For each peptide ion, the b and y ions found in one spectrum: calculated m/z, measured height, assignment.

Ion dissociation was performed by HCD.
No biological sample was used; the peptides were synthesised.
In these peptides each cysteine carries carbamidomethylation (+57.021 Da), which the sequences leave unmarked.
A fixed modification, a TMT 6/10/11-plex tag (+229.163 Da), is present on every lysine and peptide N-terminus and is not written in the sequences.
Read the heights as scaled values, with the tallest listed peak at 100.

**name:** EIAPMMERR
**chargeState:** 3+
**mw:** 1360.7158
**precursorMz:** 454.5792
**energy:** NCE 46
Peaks
[359.213,100] b1
[175.119,57] y1
[472.297,53] b2
[331.220,35] y2
[543.334,34] b3
[166.114,9] y2 2+
[410.202,4] y6 2+
[445.720,2] y7 2+
[819.396,2] y6
[460.263,1] y3
[591.303,1] y4
[640.387,1] b4
[722.344,1] y5
[771.427,1] b5

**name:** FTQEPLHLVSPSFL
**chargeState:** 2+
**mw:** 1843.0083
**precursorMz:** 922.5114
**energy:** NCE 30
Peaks
[541.795,100] b7 2+
[598.337,49] b8 2+
[945.524,40] b6
[647.871,28] b9 2+
[735.387,26] b4
[691.388,24] b10 2+
[463.255,23] y4
[1082.583,16] b7
[550.287,12] y5
[1294.736,10] b9
[279.170,8] y2
[1195.667,8] b8
[606.345,4] b3
[1381.768,4] b10
[377.239,3] b1
[739.914,3] b11 2+
[783.430,3] b12 2+
[832.440,3] b5
[856.964,3] b13 2+
[899.499,3] y8
[366.202,2] y3
[478.286,2] b2
[734.396,2] y13 2+

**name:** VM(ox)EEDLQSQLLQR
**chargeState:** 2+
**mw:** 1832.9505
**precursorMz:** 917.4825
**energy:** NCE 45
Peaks
[175.119,100] y1
[985.579,66] y8
[329.239,64] b1
[849.386,39] b5
[303.178,20] y2
[416.262,17] y3
[744.436,17] y6
[529.346,16] y4
[657.404,14] y5
[1100.606,12] y9
[872.495,9] y7
[1229.648,9] y10
[476.274,8] b2
[962.470,8] b6
[605.317,6] b3
[734.359,5] b4
[1358.691,5] y11

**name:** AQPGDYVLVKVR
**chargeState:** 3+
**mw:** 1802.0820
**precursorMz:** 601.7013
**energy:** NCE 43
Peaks
[429.266,100] b2
[698.367,94] b5
[301.207,67] b1
[175.119,56] y1
[553.368,31] y7 2+
[687.919,27] y10 2+
[861.430,25] b6
[843.598,23] y5
[730.514,16] y4
[1374.831,12] y10
[631.445,9] y3
[960.499,9] b7
[274.187,8] y2
[583.340,8] b4
[942.666,8] y6
[1105.729,8] y7
[422.303,6] y5 2+
[365.760,5] y4 2+
[471.837,5] y6 2+
[639.393,5] y9 2+
[1277.778,5] y9
[316.226,3] y3 2+
[765.458,3] b10 2+
[814.992,3] b11 2+
[1073.583,3] b8
[526.319,2] b3
[751.948,2] y11 2+
[1172.651,2] b9

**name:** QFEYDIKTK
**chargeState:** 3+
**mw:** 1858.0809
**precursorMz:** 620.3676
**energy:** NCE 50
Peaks
[358.229,100] b1
[912.430,60] b5
[477.323,51] y2
[634.340,45] b3
[376.276,40] y1
[505.297,34] b2
[120.081,26] F immonium
[797.403,10] b4
[474.336,8] y4 2+
[1025.514,5] b6
[417.794,3] y3 2+
[834.581,3] y3
[947.665,2] y4
[1062.692,1] y5

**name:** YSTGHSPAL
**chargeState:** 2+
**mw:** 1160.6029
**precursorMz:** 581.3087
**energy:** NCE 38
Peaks
[638.335,100] b4
[300.192,82] y3
[431.716,60] b6 2+
[775.394,53] b5
[388.200,52] b5 2+
[862.426,38] b6
[480.243,35] b7 2+
[515.761,20] b8 2+
[203.139,17] y2
[387.224,15] y4
[393.234,14] b1
[132.102,4] y1

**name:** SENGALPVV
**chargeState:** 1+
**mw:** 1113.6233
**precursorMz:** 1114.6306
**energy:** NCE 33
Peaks
[688.346,100] b5
[801.430,93] b6
[617.309,17] b4
[560.288,10] b3
[997.552,10] b8
[446.245,9] b2
[314.207,6] y3
[317.202,5] b1
[898.483,5] b7
[427.292,2] y4

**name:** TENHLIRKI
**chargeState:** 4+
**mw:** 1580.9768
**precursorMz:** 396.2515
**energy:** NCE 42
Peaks
[379.776,100] y4 2+
[460.260,100] b2
[574.303,90] b3
[436.318,80] y5 2+
[331.218,71] b1
[489.360,42] y2
[323.234,27] y3 2+
[356.185,15] b4 2+
[504.848,14] y6 2+
[547.319,8] b7 2+
[711.362,8] b4
[132.102,5] y1
[336.901,5] y6 3+
[561.869,5] y7 2+
[626.390,3] y8 2+